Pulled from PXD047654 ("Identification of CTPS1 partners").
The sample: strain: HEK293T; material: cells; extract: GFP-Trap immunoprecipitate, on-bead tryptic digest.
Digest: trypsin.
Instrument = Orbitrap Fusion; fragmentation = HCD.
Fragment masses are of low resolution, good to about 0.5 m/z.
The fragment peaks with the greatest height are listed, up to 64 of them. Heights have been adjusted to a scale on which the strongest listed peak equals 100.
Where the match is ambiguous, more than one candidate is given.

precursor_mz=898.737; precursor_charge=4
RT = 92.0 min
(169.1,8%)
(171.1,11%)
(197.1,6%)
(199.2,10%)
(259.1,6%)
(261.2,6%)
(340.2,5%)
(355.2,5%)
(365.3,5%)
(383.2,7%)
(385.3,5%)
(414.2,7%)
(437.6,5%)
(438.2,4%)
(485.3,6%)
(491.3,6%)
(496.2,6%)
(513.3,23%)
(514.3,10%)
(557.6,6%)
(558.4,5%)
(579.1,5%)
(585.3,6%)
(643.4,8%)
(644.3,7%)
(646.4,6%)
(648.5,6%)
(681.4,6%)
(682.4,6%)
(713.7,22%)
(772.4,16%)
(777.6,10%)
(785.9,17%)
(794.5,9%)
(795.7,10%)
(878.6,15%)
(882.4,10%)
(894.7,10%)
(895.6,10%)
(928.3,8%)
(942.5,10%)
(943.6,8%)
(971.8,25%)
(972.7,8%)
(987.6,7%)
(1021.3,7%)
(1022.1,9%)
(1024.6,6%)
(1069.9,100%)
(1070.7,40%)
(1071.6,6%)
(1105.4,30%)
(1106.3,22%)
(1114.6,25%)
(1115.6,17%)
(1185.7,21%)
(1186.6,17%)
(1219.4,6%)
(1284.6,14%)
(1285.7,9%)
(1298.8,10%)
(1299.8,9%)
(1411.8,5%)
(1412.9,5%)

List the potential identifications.
VVSNLPAITMEEVAPVSVSDAALLAPEEIKEKNK
Match probability: 0.99

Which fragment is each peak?
261.2 (y2); 646.4 (y5); 1114.6 (y9); 1185.7 (y10); 1298.8 (y11); 1411.8 (y12); 777.6 (y14++); 878.6 (y16++); 928.3 (y17++); 971.8 (y18++); 1069.9 (y20++); 713.7 (y20+++); 1105.4 (y21++); 1219.4 (y23++); 199.2 (b2); 513.3 (b5); 681.4 (b7); 794.5 (b8); 895.6 (b9); 1284.6 (b12); 383.2 (b4-NH3); 496.2 (b5-NH3); 171.1 (a2); 485.3 (a5); 514.3 (b5 M+1); 1115.6 (y9 M+1); 1186.6 (y10 M+1); 1285.7 (b12 M+1); 1299.8 (y11 M+1); 1412.9 (y12 M+1)

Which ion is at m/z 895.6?
Ion b9 is the peak at m/z 895.6: the first 9 residues (VVSNLPAIT), charge 1+.

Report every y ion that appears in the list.
y2, y5, y9, y10, y11, y12, y14, y16, y17, y18, y20, y21 and y23.

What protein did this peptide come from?
U3 small nucleolar ribonucleoprotein protein MPP10 (MPHOSPH10, O00566), residues 526 to 559.